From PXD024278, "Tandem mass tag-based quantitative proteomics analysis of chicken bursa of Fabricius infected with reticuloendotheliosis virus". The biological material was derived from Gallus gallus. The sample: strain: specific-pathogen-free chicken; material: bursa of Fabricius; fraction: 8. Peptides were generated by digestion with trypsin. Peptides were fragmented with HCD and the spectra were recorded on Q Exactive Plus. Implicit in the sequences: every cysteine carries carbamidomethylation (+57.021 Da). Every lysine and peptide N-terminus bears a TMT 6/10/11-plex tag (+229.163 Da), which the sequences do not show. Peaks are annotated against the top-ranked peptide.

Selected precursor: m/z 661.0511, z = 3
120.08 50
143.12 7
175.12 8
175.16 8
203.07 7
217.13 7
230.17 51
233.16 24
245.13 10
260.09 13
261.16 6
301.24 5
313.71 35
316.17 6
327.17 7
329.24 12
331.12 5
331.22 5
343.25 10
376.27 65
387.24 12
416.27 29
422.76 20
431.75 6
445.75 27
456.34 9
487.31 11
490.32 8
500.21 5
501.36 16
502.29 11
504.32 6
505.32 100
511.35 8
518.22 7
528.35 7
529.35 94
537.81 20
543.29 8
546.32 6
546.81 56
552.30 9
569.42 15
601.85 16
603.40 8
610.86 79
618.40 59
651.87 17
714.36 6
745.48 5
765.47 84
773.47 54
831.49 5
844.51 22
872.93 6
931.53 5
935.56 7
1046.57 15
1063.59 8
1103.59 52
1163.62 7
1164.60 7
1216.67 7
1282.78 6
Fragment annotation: y2 at 505.32, b3 at 529.35, y4 at 765.47, y1 at 376.27, y3 at 618.40, b5 at 773.47, b9 at 1103.59, tag ion at 230.17, immonium F at 120.08, b2 at 416.27, IF-CO internal at 233.16, b6 at 844.51, a3 at 501.36, b8 at 1046.57, SN(deam)G internal at 260.09, b1 at 329.24, y2-H2O at 487.31, PF internal at 245.13, PFASN(deam) internal at 518.22, b10 at 1216.67, SN(deam) internal at 203.07, PF-CO internal at 217.13, IF internal at 261.16, PFA internal at 316.17, a5 at 745.48, a1 at 301.24, ASN(deam)G internal at 331.12
What it could be:
1. VSIPFASN(deam)GIFIEK (confidence 0.98)
PTMs: deamidation on N8 | Formula: C88[13C]8H151N17[15N]2O25 | Calculated mass: 1980.1338 Da | Matched intensity: 63% | Source protein: von Willebrand factor (VWF, F5XVB5) | Location: 106-119 | Species: Gallus gallus